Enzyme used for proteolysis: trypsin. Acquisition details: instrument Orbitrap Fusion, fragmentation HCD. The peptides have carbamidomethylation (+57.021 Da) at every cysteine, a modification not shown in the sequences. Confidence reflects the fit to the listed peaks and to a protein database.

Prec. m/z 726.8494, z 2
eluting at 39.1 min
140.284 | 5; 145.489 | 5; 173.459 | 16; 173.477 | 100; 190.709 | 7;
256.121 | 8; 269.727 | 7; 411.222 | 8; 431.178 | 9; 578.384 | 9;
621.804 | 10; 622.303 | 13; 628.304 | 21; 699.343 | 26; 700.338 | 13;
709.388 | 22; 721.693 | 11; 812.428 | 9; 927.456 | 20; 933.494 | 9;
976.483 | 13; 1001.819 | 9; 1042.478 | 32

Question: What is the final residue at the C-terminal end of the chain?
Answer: It is arginine (R).

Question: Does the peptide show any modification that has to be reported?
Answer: Yes. Mods: cyclisation to pyroglutamate on the N-terminus.

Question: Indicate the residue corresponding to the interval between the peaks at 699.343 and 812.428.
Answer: Gap: 113.085 | Match: leucine or isoleucine (L/I) | Residue mass: 113.084

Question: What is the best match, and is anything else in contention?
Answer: {"(pyro)-QVTVDDLACVHGR": "99%"}

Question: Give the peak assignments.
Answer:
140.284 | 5 unknown; 145.489 | 5 unknown; 173.459 | 16 unknown; 173.477 | 100 unknown; 190.709 | 7 unknown;
256.121 | 8 unknown; 269.727 | 7 unknown; 411.222 | 8 unknown; 431.178 | 9 internal-TVDD; 578.384 | 9 unknown;
621.804 | 10 y_11^2+; 622.303 | 13 y_11^2+ isotope; 628.304 | 21 y_5; 699.343 | 26 y_6; 700.338 | 13 unknown;
709.388 | 22 unknown; 721.693 | 11 unknown; 812.428 | 9 y_7; 927.456 | 20 y_8; 933.494 | 9 unknown;
976.483 | 13 unknown; 1001.819 | 9 unknown; 1042.478 | 32 y_9

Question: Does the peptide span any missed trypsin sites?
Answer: No missed sites.